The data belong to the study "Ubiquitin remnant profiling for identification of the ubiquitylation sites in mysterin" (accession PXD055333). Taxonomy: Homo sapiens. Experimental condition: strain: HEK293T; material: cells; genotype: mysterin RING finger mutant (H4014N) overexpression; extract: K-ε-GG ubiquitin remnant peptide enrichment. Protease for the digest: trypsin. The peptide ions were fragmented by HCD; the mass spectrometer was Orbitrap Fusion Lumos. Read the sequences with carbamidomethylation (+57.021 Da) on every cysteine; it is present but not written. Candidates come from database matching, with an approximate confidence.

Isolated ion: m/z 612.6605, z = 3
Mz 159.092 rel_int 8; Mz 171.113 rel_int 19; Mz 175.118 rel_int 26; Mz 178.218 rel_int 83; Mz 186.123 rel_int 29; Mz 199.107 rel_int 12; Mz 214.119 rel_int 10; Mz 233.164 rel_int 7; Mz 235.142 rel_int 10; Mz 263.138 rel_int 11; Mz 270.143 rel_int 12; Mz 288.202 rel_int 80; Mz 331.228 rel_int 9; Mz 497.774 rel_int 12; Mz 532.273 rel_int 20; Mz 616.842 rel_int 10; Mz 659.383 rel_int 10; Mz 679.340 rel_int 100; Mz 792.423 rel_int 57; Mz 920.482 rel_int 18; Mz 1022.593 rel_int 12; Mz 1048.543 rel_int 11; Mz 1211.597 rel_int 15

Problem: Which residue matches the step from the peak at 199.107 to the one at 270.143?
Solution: Here the gap is 71.036, a match for alanine (A) with its residue mass of 71.037.

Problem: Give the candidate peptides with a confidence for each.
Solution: TPALK[+114.0429]YQQLFEDIR (almost certain)

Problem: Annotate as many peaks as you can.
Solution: 171.113 -> a2, 175.118 -> y1, 199.107 -> b2, 270.143 -> b3, 288.202 -> y2, 532.273 -> y4, 679.340 -> y5, 792.423 -> y6, 920.482 -> y7, 1048.543 -> y8, 1211.597 -> y9

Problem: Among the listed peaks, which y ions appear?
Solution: y1, y2, y4, y5, y6, y7, y8 and y9.